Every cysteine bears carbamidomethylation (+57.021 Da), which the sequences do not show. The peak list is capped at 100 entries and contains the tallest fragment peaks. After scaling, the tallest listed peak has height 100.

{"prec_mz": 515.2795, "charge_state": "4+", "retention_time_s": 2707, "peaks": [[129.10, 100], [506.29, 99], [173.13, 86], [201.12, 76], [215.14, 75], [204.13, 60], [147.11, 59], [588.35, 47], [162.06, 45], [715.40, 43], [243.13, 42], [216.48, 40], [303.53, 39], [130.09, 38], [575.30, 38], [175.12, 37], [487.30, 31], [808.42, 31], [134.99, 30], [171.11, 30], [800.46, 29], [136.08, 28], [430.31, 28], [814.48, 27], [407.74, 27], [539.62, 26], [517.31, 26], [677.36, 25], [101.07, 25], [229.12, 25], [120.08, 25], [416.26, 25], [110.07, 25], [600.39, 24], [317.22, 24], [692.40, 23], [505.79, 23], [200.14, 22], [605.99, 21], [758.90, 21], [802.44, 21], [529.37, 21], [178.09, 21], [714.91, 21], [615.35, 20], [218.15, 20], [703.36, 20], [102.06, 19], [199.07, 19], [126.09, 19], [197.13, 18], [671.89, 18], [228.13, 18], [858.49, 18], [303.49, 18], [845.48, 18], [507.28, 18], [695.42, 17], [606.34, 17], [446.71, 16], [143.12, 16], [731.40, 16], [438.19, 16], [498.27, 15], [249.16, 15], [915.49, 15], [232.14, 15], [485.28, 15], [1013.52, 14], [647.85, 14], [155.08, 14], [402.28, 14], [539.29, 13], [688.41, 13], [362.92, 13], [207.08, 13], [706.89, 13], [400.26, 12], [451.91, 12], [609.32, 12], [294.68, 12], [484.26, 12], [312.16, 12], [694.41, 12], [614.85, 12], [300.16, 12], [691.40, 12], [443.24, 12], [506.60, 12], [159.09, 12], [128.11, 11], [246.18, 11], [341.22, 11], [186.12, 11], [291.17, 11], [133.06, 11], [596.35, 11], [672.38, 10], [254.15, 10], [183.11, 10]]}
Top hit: LESIVYHEELGTVADKVR - 99%
Modified residues: none | Theoretical neutral mass: 2057.0793 Da | Error: +4.6 ppm | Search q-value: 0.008 | Precursor neutral mass: 2057.089 Da
Ions assigned: [(102.06, "imm E"), (110.07, "imm H"), (136.08, "imm Y"), (175.12, "y_1"), (215.14, "a_2"), (243.13, "b_2"), (294.68, "y_5++"), (312.16, "b_3-H2O"), (402.28, "y_3"), (451.91, "y_12+++"), (517.31, "y_4"), (539.29, "y_14+++"), (539.62, "y_14+++ isotope"), (588.35, "y_5"), (605.99, "y_16+++"), (677.36, "y_12++"), (758.90, "y_13++"), (808.42, "y_14++"), (845.48, "y_8")]

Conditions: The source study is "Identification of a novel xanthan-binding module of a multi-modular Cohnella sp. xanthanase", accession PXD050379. The specimen is from Cohnella sp. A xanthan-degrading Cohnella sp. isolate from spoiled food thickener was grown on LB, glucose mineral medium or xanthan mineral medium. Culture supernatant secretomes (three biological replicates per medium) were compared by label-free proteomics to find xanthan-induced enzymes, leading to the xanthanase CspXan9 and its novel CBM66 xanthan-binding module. Sample details: strain: 56 VKM B-36720; genome: JAZDQE000000000; material: culture supernatant (secretome); extract: in-gel tryptic digest. Digest: trypsin. Fragmentation: HCD; instrument: Q Exactive HF.